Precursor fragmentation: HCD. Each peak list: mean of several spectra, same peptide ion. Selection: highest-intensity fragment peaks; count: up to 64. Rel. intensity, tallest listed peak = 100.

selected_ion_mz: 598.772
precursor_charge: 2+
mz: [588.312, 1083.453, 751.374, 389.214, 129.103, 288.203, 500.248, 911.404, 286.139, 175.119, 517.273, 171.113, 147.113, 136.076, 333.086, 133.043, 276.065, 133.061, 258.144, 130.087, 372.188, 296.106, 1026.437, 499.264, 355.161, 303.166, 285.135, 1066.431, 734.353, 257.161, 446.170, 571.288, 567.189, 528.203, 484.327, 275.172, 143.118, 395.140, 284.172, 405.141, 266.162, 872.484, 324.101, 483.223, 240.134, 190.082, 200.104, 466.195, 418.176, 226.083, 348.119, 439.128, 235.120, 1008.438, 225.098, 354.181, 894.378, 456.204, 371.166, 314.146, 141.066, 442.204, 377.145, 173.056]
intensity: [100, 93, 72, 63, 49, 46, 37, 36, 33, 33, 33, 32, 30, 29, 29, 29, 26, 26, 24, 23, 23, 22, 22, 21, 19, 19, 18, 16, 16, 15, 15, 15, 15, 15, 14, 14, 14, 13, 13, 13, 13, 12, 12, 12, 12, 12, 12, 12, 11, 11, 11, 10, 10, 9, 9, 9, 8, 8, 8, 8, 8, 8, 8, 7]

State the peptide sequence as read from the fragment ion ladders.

For precursor m/z 598.772 and charge 2+: neutral mass 1195.529 Da.

y fragments, read from the C-terminus, starting with one water and one proton (19.018):
y1 147.113: +128.095 = K
y2 275.172: +128.059 = Q
y3 389.214: +114.042 = N
y4 517.273: +128.059 = Q
y5 588.312: +71.039 = A
y6 751.374: +163.062 = Y
y 911.404: +160.030 = possibly C + G (order not shown)
y 1026.437: +115.033 = D
y 1083.453: +57.016 = G
From the last y ion to the intact peptide (MH+): 113.08 = L/I

The b ladder begins at 1.007 (a proton) and is read from the N-terminus:
b2 171.113: +170.106 = possibly A + V, or G + L/I (order not shown)
b3 286.139: +115.026 = D
b 446.170: +160.031 = possibly C + G (order not shown)

These singly charged ions give only part of the sequence: LGD(160.031 Da)YAQNQK. Read L as L or I.

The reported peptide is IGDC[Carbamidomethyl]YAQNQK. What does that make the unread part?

The gap of 160.031 is C[Carbamidomethyl], calculated 160.031.
The peptide's calculated mass is 1195.529 Da.

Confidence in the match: confident
Assigned peaks:
129.103 → y1-H2O+
130.087 → y1-NH3+
133.043 → immonium C(cam)
136.076 → immonium Y
143.118 → a2+
147.113 → y1+
171.113 → b2+
173.056 → GD internal
200.104 → AQ internal
257.161 → y2-H2O+
258.144 → a3+
275.172 → y2+
276.065 → DC[Carbamidomethyl] internal
286.139 → b3+
296.106 → C[Carbamidomethyl]Y-CO internal
314.146 → AQN internal
324.101 → C[Carbamidomethyl]Y internal
333.086 → GDC[Carbamidomethyl] internal
371.166 → QNQ internal
372.188 → y3-NH3+
389.214 → y3+
395.140 → C[Carbamidomethyl]YA internal
418.176 → a4+
439.128 → DC[Carbamidomethyl]Y internal
442.204 → AQNQ internal
446.170 → b4+
456.204 → y7++
499.264 → y4-H2O+
500.248 → y4-NH3+
517.273 → y4+
571.288 → y5-NH3+
588.312 → y5+
734.353 → y6-NH3+
751.374 → y6+
894.378 → y7-NH3+
911.404 → y7+
1026.437 → y8+
1066.431 → y9-NH3+
1083.453 → y9+